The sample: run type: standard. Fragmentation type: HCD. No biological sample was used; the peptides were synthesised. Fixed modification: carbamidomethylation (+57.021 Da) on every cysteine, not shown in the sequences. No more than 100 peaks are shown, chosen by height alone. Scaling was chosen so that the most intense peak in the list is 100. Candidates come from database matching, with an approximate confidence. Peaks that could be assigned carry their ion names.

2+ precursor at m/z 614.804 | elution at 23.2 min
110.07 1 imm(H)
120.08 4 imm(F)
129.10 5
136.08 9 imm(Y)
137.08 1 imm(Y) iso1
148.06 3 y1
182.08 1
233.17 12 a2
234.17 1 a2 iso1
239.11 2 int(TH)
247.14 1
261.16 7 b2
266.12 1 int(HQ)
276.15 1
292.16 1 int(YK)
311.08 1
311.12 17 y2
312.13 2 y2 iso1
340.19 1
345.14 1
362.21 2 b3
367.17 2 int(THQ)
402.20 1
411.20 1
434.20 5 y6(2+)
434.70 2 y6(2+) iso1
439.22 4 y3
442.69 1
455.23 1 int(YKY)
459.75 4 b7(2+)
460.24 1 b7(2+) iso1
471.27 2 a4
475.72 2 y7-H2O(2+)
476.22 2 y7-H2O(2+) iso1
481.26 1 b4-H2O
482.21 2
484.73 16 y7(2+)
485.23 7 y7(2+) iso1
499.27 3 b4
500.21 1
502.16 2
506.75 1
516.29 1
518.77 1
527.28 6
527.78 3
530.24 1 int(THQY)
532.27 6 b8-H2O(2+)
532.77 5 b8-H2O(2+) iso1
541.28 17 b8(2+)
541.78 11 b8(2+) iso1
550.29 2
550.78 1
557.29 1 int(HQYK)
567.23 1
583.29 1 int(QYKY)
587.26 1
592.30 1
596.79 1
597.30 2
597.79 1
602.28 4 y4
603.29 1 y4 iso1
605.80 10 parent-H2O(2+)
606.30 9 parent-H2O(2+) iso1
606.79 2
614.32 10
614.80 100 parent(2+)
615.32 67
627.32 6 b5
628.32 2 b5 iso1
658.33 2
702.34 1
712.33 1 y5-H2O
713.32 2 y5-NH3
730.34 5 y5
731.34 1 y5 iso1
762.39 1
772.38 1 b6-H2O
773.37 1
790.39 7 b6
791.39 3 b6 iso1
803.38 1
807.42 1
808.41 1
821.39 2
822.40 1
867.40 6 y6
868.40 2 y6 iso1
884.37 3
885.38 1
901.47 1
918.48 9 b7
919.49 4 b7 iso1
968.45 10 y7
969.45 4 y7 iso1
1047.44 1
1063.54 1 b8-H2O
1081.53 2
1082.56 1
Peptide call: FLTHQYKYE
Estimated probability: 99%
Mods: none